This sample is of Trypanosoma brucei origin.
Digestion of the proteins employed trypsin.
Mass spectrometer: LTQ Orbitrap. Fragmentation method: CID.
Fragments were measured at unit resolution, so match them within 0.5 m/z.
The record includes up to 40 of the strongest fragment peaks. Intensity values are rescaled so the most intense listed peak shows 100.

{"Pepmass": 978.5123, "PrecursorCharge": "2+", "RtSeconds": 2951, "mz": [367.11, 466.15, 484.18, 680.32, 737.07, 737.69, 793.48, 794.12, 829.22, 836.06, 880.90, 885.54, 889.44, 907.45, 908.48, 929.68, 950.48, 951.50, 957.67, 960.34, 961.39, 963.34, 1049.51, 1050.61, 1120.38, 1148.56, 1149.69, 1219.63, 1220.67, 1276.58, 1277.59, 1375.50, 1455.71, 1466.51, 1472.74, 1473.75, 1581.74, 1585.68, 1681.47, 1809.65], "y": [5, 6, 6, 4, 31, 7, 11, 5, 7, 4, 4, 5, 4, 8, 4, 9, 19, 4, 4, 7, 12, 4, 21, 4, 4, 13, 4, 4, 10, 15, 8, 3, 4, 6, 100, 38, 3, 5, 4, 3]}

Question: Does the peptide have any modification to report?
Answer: Yes, carbamidomethylation on C13.

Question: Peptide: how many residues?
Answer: Number of residues: 20.

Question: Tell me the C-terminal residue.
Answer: Lysine, K.

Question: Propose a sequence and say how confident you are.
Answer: VSLALPVGAVVNC[+57.0215]ADNTGAK
Probability correct: 99%

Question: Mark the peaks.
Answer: 950.48 (y9), 1049.51 (y10), 1148.56 (y11), 1219.63 (y12), 1276.58 (y13), 1375.50 (y14), 1472.74 (y15), 737.07 (y15^2+), 1585.68 (y16), 793.48 (y16^2+), 829.22 (y17^2+), 885.54 (y18^2+), 484.18 (b5), 680.32 (b7), 737.69 (b8), 907.45 (b10), 1466.51 (b15), 1455.71 (y15-NH3), 466.15 (b5-H2O), 889.44 (b10-H2O), 908.48 (b10 13C), 951.50 (y9 13C), 1050.61 (y10 13C), 1149.69 (y11 13C), 1277.59 (y13 13C), 1473.75 (y15 13C)

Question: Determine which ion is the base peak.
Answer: The signal at m/z 1472.74 corresponds to y15, namely the last 15 residues (PVGAVVNCADNTGAK), charge 1+.

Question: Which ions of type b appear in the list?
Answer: b5, b7, b8, b10 and b15.

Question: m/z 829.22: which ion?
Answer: m/z 829.22 = y17^2+; the last 17 residues (ALPVGAVVNCADNTGAK), charge 2+.

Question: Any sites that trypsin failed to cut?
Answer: None were missed.